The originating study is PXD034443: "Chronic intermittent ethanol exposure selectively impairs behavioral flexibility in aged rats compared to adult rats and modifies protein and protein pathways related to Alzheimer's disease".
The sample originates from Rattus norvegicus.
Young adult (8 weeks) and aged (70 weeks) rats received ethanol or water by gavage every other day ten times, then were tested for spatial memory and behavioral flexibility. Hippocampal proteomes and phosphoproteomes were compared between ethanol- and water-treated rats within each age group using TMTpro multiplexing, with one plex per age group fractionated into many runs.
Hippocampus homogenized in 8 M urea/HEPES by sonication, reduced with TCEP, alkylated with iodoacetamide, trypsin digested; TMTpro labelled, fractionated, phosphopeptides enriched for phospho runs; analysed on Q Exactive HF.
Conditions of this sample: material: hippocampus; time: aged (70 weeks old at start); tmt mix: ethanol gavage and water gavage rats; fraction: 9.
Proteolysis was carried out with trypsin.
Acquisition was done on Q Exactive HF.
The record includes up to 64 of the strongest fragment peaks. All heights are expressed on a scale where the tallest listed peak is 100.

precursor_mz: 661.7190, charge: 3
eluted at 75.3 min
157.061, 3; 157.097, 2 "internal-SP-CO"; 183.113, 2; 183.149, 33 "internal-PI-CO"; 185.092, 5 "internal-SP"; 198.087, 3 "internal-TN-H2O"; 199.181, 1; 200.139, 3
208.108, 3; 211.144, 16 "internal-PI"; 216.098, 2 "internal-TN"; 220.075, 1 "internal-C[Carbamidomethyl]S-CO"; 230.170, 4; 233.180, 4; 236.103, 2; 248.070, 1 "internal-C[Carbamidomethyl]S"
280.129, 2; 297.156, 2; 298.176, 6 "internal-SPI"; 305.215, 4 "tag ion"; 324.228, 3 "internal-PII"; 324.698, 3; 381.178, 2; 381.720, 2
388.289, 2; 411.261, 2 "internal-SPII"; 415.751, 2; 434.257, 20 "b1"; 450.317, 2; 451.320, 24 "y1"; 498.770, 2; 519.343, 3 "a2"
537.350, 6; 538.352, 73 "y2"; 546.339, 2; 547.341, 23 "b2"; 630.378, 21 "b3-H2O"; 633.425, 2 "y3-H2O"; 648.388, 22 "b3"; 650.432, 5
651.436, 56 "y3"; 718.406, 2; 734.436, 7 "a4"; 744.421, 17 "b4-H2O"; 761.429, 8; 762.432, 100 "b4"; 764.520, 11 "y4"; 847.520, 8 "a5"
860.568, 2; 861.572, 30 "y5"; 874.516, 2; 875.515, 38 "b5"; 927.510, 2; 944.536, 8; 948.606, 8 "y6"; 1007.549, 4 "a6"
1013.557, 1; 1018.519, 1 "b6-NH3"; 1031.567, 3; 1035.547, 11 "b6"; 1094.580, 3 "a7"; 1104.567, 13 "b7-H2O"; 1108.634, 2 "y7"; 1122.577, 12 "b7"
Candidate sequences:
#1 [TMTpro]-ELTNIC[Carbamidomethyl]SPIISK[TMTpro] [0.99]
Molecular formula: C75[13C]14H153N17[15N]4O26S | Calculated mass: 1982.1367 Da | Explained intensity: 88% | Bonds covered: 11 of 11 | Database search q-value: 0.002 | Taxon: Rattus norvegicus | Measured neutral mass: 1982.135 Da | Order not shown by the fragments: none